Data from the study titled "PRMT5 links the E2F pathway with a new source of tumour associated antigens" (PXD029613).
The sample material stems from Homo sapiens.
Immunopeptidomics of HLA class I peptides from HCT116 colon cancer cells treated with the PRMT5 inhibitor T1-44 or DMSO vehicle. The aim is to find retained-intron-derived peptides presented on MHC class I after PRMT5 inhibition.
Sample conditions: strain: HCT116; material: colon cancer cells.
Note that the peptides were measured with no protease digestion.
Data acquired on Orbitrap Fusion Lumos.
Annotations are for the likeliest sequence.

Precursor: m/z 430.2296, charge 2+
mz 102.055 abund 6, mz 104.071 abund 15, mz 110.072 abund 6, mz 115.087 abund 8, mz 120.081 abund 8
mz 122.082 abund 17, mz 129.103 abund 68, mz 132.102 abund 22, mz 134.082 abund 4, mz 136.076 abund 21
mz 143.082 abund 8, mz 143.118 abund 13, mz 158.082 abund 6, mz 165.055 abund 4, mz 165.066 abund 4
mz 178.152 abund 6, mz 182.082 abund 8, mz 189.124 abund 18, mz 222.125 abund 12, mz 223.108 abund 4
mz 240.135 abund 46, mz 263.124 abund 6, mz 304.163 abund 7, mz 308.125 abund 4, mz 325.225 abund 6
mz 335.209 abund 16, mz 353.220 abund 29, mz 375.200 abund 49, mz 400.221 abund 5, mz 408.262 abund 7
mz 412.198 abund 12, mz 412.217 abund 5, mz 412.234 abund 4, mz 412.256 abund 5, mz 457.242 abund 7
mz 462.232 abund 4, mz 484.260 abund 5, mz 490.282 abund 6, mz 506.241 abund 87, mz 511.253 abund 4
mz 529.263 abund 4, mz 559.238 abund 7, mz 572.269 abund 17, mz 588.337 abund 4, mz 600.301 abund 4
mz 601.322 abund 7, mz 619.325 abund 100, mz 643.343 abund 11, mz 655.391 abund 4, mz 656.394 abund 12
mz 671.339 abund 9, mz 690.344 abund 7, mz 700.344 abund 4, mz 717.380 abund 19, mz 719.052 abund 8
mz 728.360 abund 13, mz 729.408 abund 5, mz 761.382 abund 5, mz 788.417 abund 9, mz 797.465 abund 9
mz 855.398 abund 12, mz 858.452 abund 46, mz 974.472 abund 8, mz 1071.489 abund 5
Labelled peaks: y1 +L = 132.102; y2 +G = 189.124; y6 = 588.337; y7 +E = 717.380; y8 +A = 788.417; b2 +AA = 143.082; b4 +EK = 400.221; b5 +G = 457.242; b6 +D = 572.269; b7 +V = 671.339; b8 +G = 728.360; a2 = 115.087; a7 = 643.343; immonium E = 102.055
Proposed sequence: AAEKGDVGL
Probability correct: 0.99
Explained intensity: 18% | Bonds covered: 8 of 8 | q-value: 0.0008